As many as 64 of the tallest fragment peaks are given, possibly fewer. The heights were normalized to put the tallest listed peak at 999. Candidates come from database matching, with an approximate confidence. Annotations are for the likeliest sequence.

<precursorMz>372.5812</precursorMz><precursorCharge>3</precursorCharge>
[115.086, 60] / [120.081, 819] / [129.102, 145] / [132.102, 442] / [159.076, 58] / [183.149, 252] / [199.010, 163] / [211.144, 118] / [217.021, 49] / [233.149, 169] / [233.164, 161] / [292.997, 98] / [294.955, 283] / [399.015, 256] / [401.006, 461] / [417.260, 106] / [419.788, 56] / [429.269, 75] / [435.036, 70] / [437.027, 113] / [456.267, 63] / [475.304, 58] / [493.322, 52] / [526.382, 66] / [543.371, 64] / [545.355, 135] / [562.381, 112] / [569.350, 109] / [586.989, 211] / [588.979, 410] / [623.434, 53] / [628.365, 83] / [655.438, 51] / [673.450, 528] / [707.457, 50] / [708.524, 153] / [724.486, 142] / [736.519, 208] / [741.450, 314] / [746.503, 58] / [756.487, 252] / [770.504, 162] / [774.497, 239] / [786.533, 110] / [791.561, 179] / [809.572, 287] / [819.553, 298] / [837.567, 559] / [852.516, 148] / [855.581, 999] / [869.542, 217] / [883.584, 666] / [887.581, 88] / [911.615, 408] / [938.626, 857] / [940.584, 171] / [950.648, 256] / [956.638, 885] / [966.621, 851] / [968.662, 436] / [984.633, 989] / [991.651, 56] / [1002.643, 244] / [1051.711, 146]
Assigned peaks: 855.581 (y7); 984.633 (b8); 956.638 (a8); 966.621 (b8-H2O); 120.081 (F immonium); 883.584 (b7); 837.567 (y7-H2O); 673.450 (b5); 132.102 (y1); 968.662 (y8); 950.648 (y8-H2O); 183.149 (internal PL-CO); 233.149 (y2); 770.504 (b6); 233.164 (a2); 545.355 (b4); 211.144 (internal PL); 417.260 (b3); 526.382 (internal LRKK); 655.438 (b5-H2O)
Possible peptides: {"FLRKKPLTL": "very high"}
PTMs: none | Mass error: -0.8 ppm | Bond coverage: 8 of 8 | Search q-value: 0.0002 | Species: Homo sapiens | Stretches of unproven order: none

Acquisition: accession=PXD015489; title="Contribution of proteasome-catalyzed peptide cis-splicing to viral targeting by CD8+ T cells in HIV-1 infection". Sample from Homo sapiens. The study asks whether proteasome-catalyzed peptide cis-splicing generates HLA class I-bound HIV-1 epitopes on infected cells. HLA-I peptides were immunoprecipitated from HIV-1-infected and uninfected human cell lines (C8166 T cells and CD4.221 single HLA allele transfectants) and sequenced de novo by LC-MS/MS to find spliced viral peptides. The peptides went into the measurement without being digested by a protease. What were the spectra measured on? Orbitrap Fusion Lumos.